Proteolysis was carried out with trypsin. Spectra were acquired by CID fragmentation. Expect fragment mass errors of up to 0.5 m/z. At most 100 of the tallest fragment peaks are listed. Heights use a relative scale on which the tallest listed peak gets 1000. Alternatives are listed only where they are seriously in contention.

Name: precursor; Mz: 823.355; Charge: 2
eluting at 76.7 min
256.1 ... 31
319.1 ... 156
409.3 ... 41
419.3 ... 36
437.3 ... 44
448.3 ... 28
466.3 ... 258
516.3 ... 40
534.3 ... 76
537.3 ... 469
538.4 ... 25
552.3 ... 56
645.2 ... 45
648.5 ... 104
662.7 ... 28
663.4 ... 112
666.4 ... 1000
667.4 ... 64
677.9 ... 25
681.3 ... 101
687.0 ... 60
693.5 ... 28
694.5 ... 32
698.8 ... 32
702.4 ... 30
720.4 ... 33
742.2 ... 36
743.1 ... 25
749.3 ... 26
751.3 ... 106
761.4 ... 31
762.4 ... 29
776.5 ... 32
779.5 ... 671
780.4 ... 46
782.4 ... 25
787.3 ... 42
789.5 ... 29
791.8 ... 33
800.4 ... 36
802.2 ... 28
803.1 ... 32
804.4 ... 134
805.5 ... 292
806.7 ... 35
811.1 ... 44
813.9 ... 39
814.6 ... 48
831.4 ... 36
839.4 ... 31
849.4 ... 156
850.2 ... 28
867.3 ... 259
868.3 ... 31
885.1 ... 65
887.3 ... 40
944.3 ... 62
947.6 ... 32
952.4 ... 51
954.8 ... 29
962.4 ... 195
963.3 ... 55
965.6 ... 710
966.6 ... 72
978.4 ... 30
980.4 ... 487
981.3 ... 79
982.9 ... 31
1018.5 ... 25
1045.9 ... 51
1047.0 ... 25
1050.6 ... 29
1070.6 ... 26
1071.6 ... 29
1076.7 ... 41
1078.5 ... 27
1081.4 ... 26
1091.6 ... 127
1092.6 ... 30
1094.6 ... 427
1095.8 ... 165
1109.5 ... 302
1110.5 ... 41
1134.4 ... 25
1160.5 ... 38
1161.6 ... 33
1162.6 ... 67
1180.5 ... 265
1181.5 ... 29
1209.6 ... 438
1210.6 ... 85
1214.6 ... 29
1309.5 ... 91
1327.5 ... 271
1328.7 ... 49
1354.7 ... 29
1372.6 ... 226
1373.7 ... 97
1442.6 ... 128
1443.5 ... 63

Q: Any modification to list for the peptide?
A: No.

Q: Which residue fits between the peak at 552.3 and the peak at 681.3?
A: A difference of 129.0 is observed; it matches glutamate (E), residue mass 129.0.

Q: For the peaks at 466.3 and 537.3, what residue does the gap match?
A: Observed difference: 71.0. Matching residue: alanine (A). Residue mass: 71.0.

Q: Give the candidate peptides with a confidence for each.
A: GSEYDEWIEAFDGK
How sure: 0.99

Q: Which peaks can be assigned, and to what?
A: 256.1 b3-H2O, 319.1 y3, 409.3 a4, 419.3 b4-H2O, 437.3 b4, 448.3 y4-H2O, 466.3 y4, 537.3 y5, 538.4 y5 13C, 552.3 b5, 663.4 b6-H2O, 666.4 y6, 667.4 y6 13C, 681.3 b6, 751.3 y12²⁺, 761.4 y7-H2O, 779.5 y7, 780.4 y7 13C, 839.4 a7, 849.4 b7-H2O, 850.2 b7-H2O 13C, 867.3 b7, 868.3 b7 13C, 947.6 y8-H2O, 952.4 a8, 962.4 b8-H2O, 963.3 b8-H2O 13C, 965.6 y8, 966.6 y8 13C, 980.4 b8, 981.3 b8 13C, 1091.6 b9-H2O, 1092.6 b9-H2O 13C, 1094.6 y9, 1095.8 y9 13C, 1109.5 b9, 1110.5 b9 13C, 1162.6 b10-H2O, 1180.5 b10, 1181.5 b10 13C, 1209.6 y10, 1210.6 y10 13C, 1309.5 b11-H2O, 1327.5 b11, 1328.7 b11 13C, 1354.7 y11-H2O, 1372.6 y11, 1373.7 y11 13C, 1442.6 b12, 1443.5 b12 13C

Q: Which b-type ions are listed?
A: b4, b5, b6, b7, b8, b9, b10, b11 and b12.